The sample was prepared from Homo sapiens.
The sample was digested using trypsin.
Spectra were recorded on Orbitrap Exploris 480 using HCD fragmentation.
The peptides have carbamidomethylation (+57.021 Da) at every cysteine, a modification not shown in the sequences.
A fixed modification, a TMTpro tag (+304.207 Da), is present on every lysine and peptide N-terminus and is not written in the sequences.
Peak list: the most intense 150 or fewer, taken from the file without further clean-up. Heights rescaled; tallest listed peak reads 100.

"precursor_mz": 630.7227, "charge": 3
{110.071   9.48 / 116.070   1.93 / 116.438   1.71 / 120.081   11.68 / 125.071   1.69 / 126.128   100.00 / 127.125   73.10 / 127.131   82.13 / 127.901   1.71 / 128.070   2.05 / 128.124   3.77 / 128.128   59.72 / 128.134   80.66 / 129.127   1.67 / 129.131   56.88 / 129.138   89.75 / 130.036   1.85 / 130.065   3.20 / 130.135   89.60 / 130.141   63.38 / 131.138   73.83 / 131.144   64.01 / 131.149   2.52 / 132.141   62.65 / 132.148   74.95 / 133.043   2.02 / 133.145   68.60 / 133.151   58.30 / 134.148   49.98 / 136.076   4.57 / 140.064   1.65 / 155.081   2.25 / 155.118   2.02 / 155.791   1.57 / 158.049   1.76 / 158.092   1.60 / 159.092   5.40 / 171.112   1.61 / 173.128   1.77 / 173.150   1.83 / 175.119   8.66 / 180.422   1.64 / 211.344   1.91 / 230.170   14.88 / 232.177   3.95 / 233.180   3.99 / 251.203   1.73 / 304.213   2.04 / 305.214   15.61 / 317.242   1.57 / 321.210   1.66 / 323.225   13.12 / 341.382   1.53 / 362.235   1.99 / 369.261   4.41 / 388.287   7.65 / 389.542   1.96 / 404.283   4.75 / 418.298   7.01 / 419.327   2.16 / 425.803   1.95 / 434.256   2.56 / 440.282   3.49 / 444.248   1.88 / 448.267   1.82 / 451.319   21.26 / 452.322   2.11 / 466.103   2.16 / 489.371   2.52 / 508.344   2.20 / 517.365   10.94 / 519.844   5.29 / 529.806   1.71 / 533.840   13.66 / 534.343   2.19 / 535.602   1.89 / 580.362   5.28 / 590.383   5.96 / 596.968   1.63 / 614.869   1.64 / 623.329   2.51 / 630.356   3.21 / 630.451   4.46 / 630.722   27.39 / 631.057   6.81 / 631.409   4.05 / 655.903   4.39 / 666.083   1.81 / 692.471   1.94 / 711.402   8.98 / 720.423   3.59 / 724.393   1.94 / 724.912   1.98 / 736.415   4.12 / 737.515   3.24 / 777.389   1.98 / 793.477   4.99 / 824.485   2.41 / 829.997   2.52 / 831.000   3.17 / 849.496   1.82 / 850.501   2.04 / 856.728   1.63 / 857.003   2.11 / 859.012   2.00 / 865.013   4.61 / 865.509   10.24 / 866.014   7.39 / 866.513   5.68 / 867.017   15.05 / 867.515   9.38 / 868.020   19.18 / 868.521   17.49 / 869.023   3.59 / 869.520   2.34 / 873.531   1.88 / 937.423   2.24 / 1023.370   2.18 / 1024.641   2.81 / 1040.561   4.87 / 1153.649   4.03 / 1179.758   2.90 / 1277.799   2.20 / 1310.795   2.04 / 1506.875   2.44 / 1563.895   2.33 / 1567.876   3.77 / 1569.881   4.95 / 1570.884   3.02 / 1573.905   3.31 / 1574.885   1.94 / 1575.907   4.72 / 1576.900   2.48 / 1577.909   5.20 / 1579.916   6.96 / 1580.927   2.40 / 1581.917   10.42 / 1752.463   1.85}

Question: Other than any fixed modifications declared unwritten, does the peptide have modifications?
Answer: Nope.

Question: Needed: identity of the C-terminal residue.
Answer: K, lysine.

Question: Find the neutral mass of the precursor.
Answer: 1889.146 Da [(m/z − 1.00728) × 3].

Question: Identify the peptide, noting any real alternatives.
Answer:
1) KLSEIMEK - high

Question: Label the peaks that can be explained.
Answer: 451.319 = y1, 580.362 = y2, 711.402 = y3, 824.485 = y4, 1040.561 = y6, 1153.649 = y7, 737.515 = b1, 369.261 = b1^2+, 425.803 = b2^2+, 533.840 = b4^2+, 1179.758 = b5, 590.383 = b5^2+, 1310.795 = b6, 655.903 = b6^2+, 720.423 = b7^2+, 630.722 = p^3+, 305.214 = tag ion, 126.128 = reporter ion, 127.125 = reporter ion, 127.131 = reporter ion, 128.124 = reporter ion, 128.128 = reporter ion, 128.134 = reporter ion, 129.127 = reporter ion, 129.131 = reporter ion, 129.138 = reporter ion, 130.135 = reporter ion, 130.141 = reporter ion, 131.138 = reporter ion, 131.144 = reporter ion, 131.149 = reporter ion, 132.141 = reporter ion, 132.148 = reporter ion, 133.145 = reporter ion, 133.151 = reporter ion, 134.148 = reporter ion, 452.322 = y1 M+1, 534.343 = b4^2+ M+1, 631.057 = p^3+ M+1

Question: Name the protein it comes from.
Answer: Adenylate kinase isoenzyme 1 (AK1, P00568), residues 56 to 63.

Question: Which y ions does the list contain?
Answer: y1, y2, y3, y4, y6 and y7.

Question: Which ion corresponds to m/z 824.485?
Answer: Assignment for m/z 824.485: y4, i.e. the last 4 residues (IMEK), charge 1+.